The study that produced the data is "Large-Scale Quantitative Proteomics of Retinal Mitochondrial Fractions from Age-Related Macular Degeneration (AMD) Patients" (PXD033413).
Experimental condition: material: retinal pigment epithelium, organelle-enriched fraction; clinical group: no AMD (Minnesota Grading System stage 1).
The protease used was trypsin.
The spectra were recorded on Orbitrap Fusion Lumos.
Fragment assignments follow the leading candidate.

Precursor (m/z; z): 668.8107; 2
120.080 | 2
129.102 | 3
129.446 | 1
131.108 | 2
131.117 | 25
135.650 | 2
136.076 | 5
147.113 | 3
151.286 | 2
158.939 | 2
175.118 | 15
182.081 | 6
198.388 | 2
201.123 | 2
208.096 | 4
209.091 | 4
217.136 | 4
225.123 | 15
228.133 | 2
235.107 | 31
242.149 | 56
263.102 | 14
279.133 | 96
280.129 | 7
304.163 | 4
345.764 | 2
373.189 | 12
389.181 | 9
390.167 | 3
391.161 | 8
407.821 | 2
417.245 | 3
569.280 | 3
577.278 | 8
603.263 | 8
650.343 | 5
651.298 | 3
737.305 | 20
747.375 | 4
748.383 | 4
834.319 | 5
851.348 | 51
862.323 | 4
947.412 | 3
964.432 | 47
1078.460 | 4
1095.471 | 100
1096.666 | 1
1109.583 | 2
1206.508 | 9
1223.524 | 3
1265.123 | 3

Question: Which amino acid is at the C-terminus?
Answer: That is arginine (R).

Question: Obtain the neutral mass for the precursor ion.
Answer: M = (m/z − 1.00728) × 2 = 1335.607 Da.

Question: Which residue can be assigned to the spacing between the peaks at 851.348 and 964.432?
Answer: The step is 113.084; leucine or isoleucine (L/I) has residue mass 113.084 and matches it.

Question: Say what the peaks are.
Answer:
- 175.118: y(1) +R
- 304.163: y(2) +E
- 417.245: y(3) +I
- 577.278: y(4) +C[+57.0215]
- 737.305: y(5) +C[+57.0215]
- 851.348: y(6) +N
- 964.432: y(7) +L
- 1095.471: y(8) +M
- 1223.524: y(9) +Q
- 242.149: b(2) +LQ
- 373.189: b(3) +M
- 834.319: y(6)-NH3
- 947.412: y(7)-NH3
- 1206.508: y(9)-NH3
- 603.263: y(9)-H2O²⁺
- 225.123: b(2)-NH3
- 228.133: int. LN

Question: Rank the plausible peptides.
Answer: {"LQMLNC[+57.0215]C[+57.0215]IER": 0.99}

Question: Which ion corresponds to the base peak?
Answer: The m/z 1095.471 peak is y(8), meaning the last 8 residues (MLNCCIER), charge 1+.

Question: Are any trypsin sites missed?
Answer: None were missed.